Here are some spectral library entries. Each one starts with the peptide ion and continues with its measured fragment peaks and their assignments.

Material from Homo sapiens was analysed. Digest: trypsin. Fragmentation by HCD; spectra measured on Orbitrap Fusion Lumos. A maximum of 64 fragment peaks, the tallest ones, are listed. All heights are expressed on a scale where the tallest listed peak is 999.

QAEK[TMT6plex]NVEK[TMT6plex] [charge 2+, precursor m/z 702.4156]
124.450 14
136.627 13
138.519 15
155.126 22
157.132 22
158.094 11
158.129 14
168.278 11
173.128 22
173.150 21
175.156 24
178.314 30
178.333 154
188.159 25
230.146 23
230.169 314 tag ion
313.243 20
376.275 171 y1
487.308 22 y2-H2O
505.317 105 y2
538.347 183 y5++
597.018 16
602.870 102 y6++
604.384 56 y3
615.351 17
623.856 19
638.385 91 y7++
684.895 41
686.400 72 b4
693.409 762 precursor-H2O++
693.902 999 precursor-NH3++
718.427 107 y4
760.555 17
772.448 17 a5
782.438 24 b5-H2O
783.423 26 b5-NH3
800.443 55 b5
871.508 48
882.484 28 b6-NH3
899.515 75 b6
918.555 35
921.584 20
1000.552 35
1010.539 26 b7-H2O
1011.532 44 b7-NH3
1028.548 115 b7
1046.565 51
1156.647 33
1157.625 48
1174.661 59
1204.756 20
1211.651 33
1212.674 31
1228.679 153
1229.672 269
1231.696 79
1232.677 146
1245.703 33
1246.695 383
1249.701 237
Confidence: almost certain, 99%

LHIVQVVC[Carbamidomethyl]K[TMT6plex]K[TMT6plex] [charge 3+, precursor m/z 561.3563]
110.071 239 imm(H)
136.076 26
159.092 22
166.061 183
178.134 95
178.332 43
185.165 40 internal-IV-CO
200.139 22 internal-VQ-CO
207.160 21
213.159 20 internal-IV
223.155 334 a2
228.134 77 internal-VQ
230.171 176 tag ion
234.124 266
251.151 999 b2
327.203 37 internal-VQV
332.209 43
341.219 61 internal-IVQ
346.224 28 b3-H2O
350.219 23 internal-HIV
364.235 315 b3
367.271 16 y2++
376.277 93 y1
378.217 17
440.286 22 internal-IVQV
447.287 95 y3++
463.304 24 b4
496.822 205 y4++
513.305 26
523.664 59 y9+++
546.355 242 y5++
574.308 25
601.379 50
601.873 120 y6-NH3++
610.385 441 y6++
615.867 17
642.400 18
651.408 18 y7-NH3++
659.415 38
659.789 17
659.919 952 y7++
665.407 16
707.946 34 y8-NH3++
716.461 588 y8++
733.536 33 y2
736.440 39
763.448 16
835.506 35
893.565 123 y3
934.575 48
943.557 18
992.631 122 y4
1045.612 33
1061.628 17
1062.635 64
1065.627 17
1091.703 68 y5
1160.704 27
1161.700 143
1164.708 61
1219.766 25 y6
1273.790 20
1274.784 112
1277.793 53
Confidence: almost certain, 99%

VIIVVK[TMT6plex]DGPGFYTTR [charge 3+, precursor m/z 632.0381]
120.081 42 imm(F)
136.076 61 imm(Y)
175.119 133 y1
178.322 65
185.165 999 a2
199.180 60 internal-II-CO
213.160 607 b2
227.175 46 internal-II
230.170 274 tag ion
274.188 42
312.228 39 internal-IVV
326.244 217 b3
377.214 50 y3
386.260 85
421.215 54 y7++
425.312 43 b4
457.334 65 internal-VK[TMT6plex]
473.293 84 internal-K[TMT6plex]D
476.237 41
485.329 42
530.313 37 internal-K[TMT6plex]DG
540.277 78 y4
547.277 42
556.400 103 internal-VVK[TMT6plex]
558.307 45
572.360 145 internal-VK[TMT6plex]D
629.380 67 internal-VK[TMT6plex]DG
648.322 65
663.346 54
669.484 81 internal-IVVK[TMT6plex]
671.427 162 internal-VVK[TMT6plex]D
677.363 43
685.865 287 y10++
686.367 400 y10++ isotope
687.344 58 y5
719.360 61
726.393 59 y11-H2O++
726.896 99 y11-NH3++
728.448 77
735.399 373 y11++
735.900 674
744.365 135 y6
775.928 39 y12-H2O++
776.432 89
784.507 180
784.932 321 y12++
785.436 636
790.463 44
832.462 57 y13-H2O++
832.971 95 y13-NH3++
841.446 398
841.976 923
847.427 201
881.418 39 y8-NH3
898.440 605 y8
948.424 144
1013.462 159 y9
1213.588 34
1214.590 35
1313.658 42
1411.721 41
1412.722 41
1524.799 36
1525.815 69
Confidence: almost certain, 99%